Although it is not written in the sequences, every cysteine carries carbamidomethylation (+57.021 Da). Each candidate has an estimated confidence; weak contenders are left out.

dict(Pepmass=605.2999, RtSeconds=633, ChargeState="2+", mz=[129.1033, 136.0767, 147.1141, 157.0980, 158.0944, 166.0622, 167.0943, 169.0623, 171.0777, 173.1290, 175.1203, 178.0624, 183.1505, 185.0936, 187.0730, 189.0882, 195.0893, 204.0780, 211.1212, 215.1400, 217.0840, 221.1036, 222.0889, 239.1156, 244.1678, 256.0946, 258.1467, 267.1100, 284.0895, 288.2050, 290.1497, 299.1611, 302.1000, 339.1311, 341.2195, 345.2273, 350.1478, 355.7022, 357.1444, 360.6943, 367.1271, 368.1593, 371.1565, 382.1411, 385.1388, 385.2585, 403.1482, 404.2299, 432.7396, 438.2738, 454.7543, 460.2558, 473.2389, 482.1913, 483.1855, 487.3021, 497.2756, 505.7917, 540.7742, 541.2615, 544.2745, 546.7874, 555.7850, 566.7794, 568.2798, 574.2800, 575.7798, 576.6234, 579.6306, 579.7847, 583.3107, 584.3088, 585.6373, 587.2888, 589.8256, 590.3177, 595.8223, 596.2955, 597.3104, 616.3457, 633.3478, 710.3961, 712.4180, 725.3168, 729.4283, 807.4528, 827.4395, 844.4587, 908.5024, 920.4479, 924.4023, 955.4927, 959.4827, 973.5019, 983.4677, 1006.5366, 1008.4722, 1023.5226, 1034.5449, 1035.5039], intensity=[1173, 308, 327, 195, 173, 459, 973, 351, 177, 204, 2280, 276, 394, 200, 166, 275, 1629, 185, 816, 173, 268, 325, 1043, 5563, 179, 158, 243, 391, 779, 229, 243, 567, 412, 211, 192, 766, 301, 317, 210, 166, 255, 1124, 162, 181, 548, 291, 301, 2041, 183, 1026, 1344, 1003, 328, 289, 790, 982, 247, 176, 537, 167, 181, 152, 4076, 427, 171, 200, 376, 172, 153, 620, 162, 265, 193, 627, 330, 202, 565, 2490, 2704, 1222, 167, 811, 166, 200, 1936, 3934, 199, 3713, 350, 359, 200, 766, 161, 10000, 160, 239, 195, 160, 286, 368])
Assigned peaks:
175.1203,y1
345.2273,y3
460.2558,y4
597.3104,y5
299.1611,y5^2
710.3961,y6
355.7022,y6^2
807.4528,y7
404.2299,y7^2
908.5024,y8
454.7543,y8^2
1023.5226,y9
540.7742,y10^2
187.0730,b2
302.1000,b3
403.1482,b4
158.0944,y1-17
169.0623,b2-18
284.0895,b3-18
385.1388,b4-18
482.1913,b5-18
596.2955,prec-18^2
371.1565,internal-GDTP
Proposed sequence: EGDTPLHDAVR (near certain)
PTMs: none | Chemical formula: C50H80N16O19 | Monoisotopic mass: 1208.5786 Da | Cleavages seen: 9 of 10 | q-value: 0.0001 | Source protein: Ankyrin repeat domain-containing protein 1 (ANKRD1, Q15327) | Location: 251-261 | Species: Homo sapiens

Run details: The sample was taken from Homo sapiens. Experimental condition: strain: MDA-MB-231; material: cells; genotype: stable expression of Flag-UFL1; treatment: MG132; anti-Flag pull-down of Flag-UFL1; time: 6 h MG132; extract: anti-Flag immunoprecipitate, in-gel tryptic digest. enzyme=trypsin. Fragment spectra were generated by HCD and measured on Q Exactive.